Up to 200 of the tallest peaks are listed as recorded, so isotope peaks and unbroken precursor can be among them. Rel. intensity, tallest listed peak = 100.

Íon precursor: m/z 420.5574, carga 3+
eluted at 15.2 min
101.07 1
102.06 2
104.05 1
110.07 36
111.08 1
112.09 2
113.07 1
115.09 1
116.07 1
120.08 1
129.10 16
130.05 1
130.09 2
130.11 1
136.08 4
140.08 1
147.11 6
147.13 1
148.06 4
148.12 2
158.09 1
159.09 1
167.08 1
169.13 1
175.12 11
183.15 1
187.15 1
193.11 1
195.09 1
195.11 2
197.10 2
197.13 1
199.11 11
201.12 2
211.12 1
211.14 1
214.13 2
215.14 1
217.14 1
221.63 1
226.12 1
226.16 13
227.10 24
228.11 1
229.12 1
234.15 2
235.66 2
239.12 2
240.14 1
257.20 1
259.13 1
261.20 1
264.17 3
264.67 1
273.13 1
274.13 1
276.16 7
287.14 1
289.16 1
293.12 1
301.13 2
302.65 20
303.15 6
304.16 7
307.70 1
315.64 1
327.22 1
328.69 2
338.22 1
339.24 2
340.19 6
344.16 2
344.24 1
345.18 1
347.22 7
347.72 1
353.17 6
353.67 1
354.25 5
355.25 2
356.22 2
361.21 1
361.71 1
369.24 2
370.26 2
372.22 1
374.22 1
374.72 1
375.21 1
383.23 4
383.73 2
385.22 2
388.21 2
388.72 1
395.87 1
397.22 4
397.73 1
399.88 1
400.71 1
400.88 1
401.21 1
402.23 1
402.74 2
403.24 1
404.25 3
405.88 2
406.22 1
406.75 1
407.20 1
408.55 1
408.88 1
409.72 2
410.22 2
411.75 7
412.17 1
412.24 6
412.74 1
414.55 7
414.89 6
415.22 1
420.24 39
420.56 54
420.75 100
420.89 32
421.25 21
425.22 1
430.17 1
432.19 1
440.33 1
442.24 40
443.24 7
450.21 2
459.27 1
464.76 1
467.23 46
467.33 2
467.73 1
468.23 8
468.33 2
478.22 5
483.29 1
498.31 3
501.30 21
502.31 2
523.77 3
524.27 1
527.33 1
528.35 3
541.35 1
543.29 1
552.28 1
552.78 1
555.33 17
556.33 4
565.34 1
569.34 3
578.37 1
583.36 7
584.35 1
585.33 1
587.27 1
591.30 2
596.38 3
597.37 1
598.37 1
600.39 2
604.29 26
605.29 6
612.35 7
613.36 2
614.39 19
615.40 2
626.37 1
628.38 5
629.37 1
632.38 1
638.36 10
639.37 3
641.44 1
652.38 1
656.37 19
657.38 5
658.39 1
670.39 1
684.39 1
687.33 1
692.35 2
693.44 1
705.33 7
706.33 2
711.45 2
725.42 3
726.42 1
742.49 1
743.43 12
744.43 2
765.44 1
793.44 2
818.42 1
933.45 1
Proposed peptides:
1. GRLDITHYER, probability 99%
Modified residues: none | Molecular formula: C54H86N18O17 | Calculated monoisotopic mass: 1258.6418 Da | Intensity explained: 48% | Backbone bonds with an ion: 8 of 9 | From protein: Alanine--tRNA ligase (alaS, P61710) | Protein positions: 626-635 | Order not shown by the fragments: G1-R2
Fragment annotation:
  175.12 y1
  304.16 y2
  467.23 y3
  604.29 y4
  302.65 y4²⁺
  705.33 y5
  353.17 y5²⁺
  818.42 y6
  409.72 y6²⁺
  933.45 y7
  523.77 y8²⁺
  214.13 b2
  327.22 b3
  442.24 b4
  221.63 b4²⁺
  555.33 b5
  656.37 b6
  328.69 b6²⁺
  793.44 b7
  397.22 b7²⁺
  158.09 y1-NH3
  287.14 y2-NH3
  450.21 y3-NH3
  587.27 y4-NH3
  687.33 y5-H2O
  344.16 y5-H2O²⁺
  400.71 y6-H2O²⁺
  197.10 b2-NH3
  425.22 b4-NH3
  638.36 b6-H2O
  388.21 b7-H2O²⁺
  527.33 a5
  628.38 a6
  765.44 a7
  414.55 precursor-H2O³⁺
  420.56 precursor³⁺
  187.15 int(IT-CO)
  197.13 int(IT-H2O)
  201.12 int(LD-CO)
  211.12 int(TH-CO)
  215.14 int(IT)
  229.12 int(LD)
  239.12 int(TH)
  293.12 int(YE)
  301.13 int(HY)
  385.22 int(RLD)
  430.17 int(HYE)
  102.06 E immonium
  110.07 H immonium
  112.09 R-NH3 immonium
  136.08 Y immonium
  111.08 H immonium M+1
  303.15 y4²⁺ M+1
  353.67 y5²⁺ M+1
  388.72 b7-H2O²⁺ M+1
  397.73 b7²⁺ M+1
  410.22 y6²⁺ M+1
  414.89 precursor-H2O³⁺ M+1
  415.22 precursor-H2O³⁺ M+2
  420.89 precursor³⁺ M+1
  443.24 b4 M+1
  468.23 y3 M+1
  524.27 y8²⁺ M+1
  556.33 b5 M+1
  605.29 y4 M+1
  639.37 b6-H2O M+1
  657.38 b6 M+1
  658.39 b6 M+2
  706.33 y5 M+1

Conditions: Organisms in this study: Nitratidesulfovibrio vulgaris str. Hildenborough and Methanococcus maripaludis S2. Digestion: trypsin. Instrument: Orbitrap Exploris 480, HCD.